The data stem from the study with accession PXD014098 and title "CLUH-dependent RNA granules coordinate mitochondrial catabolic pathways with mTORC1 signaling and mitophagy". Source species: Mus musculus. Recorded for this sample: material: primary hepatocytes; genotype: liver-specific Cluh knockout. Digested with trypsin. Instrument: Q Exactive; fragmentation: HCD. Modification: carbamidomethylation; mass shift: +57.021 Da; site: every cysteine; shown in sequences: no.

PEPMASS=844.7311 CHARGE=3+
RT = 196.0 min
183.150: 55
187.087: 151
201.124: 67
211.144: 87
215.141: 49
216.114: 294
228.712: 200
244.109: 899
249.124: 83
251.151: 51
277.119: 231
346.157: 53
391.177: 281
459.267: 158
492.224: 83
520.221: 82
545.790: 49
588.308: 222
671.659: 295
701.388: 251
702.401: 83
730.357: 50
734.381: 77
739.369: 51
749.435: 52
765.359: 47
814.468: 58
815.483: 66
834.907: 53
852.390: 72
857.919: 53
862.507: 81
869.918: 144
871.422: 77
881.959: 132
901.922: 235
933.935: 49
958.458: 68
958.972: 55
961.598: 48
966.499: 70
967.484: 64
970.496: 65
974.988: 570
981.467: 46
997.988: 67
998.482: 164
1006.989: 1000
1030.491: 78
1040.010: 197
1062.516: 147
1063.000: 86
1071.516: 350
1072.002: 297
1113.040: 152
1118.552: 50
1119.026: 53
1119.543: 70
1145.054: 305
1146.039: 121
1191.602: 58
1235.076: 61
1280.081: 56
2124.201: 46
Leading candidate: GWFEPIVEDMHRQWANLM[+15.9949]EK (fairly high)
Calculated monoisotopic mass: 2531.1726 Da; Mass error: -0.4 ppm; Bonds covered: 7 of 19; Taxon: Mus musculus
Ion assignments:
1191.602 → y9
852.390 → y13^2
901.922 → y14^2
1006.989 → y16^2
1071.516 → y17^2
1145.054 → y18^2
244.109 → b2
391.177 → b3
520.221 → b4
730.357 → b6
958.458 → b8
869.918 → y14-CH4SO^2
974.988 → y16-CH4SO^2
997.988 → y16-H2O^2
998.482 → y16-NH3^2
1062.516 → y17-H2O^2
1063.000 → y17-NH3^2
216.114 → a2
492.224 → a4
183.150 → int PI-CO
211.144 → int PI
249.124 → int FE-CO
277.119 → int FE